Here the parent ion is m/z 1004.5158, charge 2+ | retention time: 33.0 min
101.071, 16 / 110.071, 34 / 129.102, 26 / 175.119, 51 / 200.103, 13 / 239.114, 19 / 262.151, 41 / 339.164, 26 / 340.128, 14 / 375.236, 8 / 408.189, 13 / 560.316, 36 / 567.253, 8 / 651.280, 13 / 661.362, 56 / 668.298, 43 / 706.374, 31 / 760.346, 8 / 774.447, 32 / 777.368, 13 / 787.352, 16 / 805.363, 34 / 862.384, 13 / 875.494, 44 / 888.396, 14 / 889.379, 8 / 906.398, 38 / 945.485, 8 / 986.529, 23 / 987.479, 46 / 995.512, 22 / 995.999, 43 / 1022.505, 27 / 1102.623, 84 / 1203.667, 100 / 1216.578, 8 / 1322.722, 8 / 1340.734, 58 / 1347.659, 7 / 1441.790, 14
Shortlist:
1. (pyro)-QVQNNTHTVQTLTGQISR (confidence 99%)
Chemical formula: C83H138N28O30
Precursor error: +1.8 ppm
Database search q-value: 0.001
Precursor neutral mass: 2007.017 Da
Order not fixed by the main ion series: Q1-Q3, V9-Q10, G14-Q15
Peak labels: 1203.667 y(11), 1102.623 y(10), 1340.734 y(12), 661.362 y(6), 175.119 y(1), 987.479 b(9)-H2O, 875.494 y(8), 995.999 prec-NH3(2+), 668.298 b(6), 262.151 y(2), 906.398 b(8), 560.316 y(5), 805.363 b(7), 110.071 imm H, 774.447 y(7), 339.164 b(3), 986.529 y(9)-NH3, 995.512 prec-H2O(2+), 239.114 internal-TH, 101.071 imm Q, 787.352 b(7)-H2O, 888.396 b(8)-H2O, 1441.790 y(13), 777.368 a(7), 651.280 b(6)-NH3, 889.379 b(8)-NH3, 1216.578 b(11)-H2O, 1322.722 y(12)-H2O, 567.253 b(5), 375.236 y(3), 1347.659 b(12)

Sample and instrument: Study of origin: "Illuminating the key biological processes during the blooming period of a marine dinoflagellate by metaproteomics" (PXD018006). The origin of the sample is Prorocentrum donghaiense. Experimental condition: material: cells (field phytoplankton); setting: coastal sea, dinoflagellate bloom area; extract: tryptic peptides, high-pH reversed-phase fraction. The proteins underwent trypsin digestion. Measured on Q Exactive HF (HCD).